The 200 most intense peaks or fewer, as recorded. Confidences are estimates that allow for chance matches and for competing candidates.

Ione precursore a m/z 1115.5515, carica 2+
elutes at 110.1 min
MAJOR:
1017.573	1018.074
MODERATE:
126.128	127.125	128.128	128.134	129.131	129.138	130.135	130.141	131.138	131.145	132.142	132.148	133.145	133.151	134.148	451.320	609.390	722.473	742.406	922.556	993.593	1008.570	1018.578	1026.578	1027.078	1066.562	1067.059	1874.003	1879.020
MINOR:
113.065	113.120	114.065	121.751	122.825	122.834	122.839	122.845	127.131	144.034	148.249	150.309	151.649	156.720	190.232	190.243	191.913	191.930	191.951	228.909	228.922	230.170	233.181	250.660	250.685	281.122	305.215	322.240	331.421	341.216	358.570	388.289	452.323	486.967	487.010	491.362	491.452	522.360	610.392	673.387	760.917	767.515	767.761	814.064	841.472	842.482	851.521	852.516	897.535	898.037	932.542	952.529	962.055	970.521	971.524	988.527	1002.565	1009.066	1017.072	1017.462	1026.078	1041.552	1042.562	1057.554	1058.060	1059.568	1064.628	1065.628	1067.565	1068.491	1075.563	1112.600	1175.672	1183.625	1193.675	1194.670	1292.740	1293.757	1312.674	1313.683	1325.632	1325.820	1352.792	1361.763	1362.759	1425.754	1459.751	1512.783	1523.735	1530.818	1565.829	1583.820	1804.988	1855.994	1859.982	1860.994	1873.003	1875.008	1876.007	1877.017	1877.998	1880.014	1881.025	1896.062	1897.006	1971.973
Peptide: (+42.01)-S(+79.97)EK(+304.21)S(+79.97)VEAAAELSAK(+304.21), almost certain
Modified residues: acetylation on the N-terminus, phosphorylation on S1, a TMTpro tag on K3, phosphorylation on S4 and a TMTpro tag on K14; Theoretical neutral mass: 2229.0828 Da; Error: +2.5 ppm; Explained intensity: 45%; Bond coverage: 11 of 13; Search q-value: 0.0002; From protein: Parathymosin (Ptms, Q9D0J8); Residues: 2-15; Neutral mass: 2229.088 Da; Stretches of unproven order: S1-K3
Peak annotations:
reporter ion	133.145
reporter ion	132.148
p-H3PO4++	1066.562
reporter ion	130.141
reporter ion	127.125
reporter ion	128.134
reporter ion	128.128
reporter ion	134.148
reporter ion	129.131
reporter ion	130.135
p-H3PO4++ isotope	1067.059
y1+	451.320
reporter ion	131.138
y3+	609.390
reporter ion	126.128
reporter ion	133.151
reporter ion	129.138
reporter ion	132.142
reporter ion	131.145
y6+	922.556
y7+	993.593
y4+	722.473
reporter ion	127.131
intact tag	305.215
y2+	522.360
y8+	1064.628
b3-H3PO4+	673.387
y9+	1193.675
y5+	851.521
y9+ isotope	1194.670
y12-H3PO4++	897.535
y12-H3PO4++ isotope	898.037
y13-H3PO4++	962.055
y11-H3PO4+	1361.763
b6-H3PO4+	1068.491
y11-H3PO4+ isotope	1362.759
y1+ isotope	452.323
y8+ isotope	1065.628
p-H3PO4++ 2nd isotope	1067.565
y9-H2O+	1175.672
b11-H3PO4+	1523.735
y10+	1292.740
y3+ isotope	610.392
y11+	1459.751

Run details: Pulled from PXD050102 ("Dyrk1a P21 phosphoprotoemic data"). Derived from Mus musculus. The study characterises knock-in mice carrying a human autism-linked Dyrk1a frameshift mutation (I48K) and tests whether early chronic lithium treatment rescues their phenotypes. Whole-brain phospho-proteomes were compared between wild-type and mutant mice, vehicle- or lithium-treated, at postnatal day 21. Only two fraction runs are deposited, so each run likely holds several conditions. Conditions of this sample: material: whole brain; time: postnatal day 21; extract: phosphopeptide immunoaffinity enrichment. The proteins were cleaved with trypsin. The instrument in this experiment was Orbitrap Fusion; ions were fragmented by HCD.